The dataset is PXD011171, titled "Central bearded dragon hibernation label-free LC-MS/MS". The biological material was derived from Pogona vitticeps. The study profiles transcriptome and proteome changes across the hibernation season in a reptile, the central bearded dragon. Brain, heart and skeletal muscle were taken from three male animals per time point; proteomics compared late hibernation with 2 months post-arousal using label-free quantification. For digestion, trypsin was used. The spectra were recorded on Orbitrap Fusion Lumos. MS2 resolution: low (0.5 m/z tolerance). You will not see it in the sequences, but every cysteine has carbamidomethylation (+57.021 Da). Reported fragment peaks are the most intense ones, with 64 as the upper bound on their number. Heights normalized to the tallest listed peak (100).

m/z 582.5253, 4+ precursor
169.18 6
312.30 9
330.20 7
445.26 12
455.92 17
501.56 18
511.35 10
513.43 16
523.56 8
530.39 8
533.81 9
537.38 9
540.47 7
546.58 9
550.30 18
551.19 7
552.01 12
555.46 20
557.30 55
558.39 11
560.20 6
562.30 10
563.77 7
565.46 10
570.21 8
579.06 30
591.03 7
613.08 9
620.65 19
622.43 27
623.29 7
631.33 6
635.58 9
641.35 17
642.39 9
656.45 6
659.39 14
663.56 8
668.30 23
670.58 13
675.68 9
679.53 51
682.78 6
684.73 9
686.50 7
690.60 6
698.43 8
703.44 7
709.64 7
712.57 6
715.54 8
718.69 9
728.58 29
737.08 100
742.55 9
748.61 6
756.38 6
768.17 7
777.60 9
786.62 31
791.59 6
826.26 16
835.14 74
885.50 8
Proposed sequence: NSQDITPVDNSMDSNIHQRR
Estimated confidence: firm
Not ruled out: nothing close
PTMs: none
Formula: C92H151N33O36S
Calculated monoisotopic mass: 2326.0720 Da
Precursor mass error: +0.0 ppm
Cleavages seen: 12 of 19
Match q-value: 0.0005
Protein: Neogenin isoform X1 (NEO1, A0A6J0UFA0)
Assigned peaks: y12 2+ (737.08), y14 2+ (835.14), y14 3+ (557.30), y11 2+ (679.53), y13 2+ (786.62), y9 2+ (579.06), y10 2+ (622.43), b6-H2O (641.35), y7 2+ (455.92), y8 2+ (513.43), b6 (659.39), b4 (445.26), b19 3+ (718.69), b10-H2O 2+ (533.81), b3-H2O (312.30), b6-H2O isotope (642.39), y15 2+ (885.50), b3 (330.20), a6 (631.33), b7 (756.38)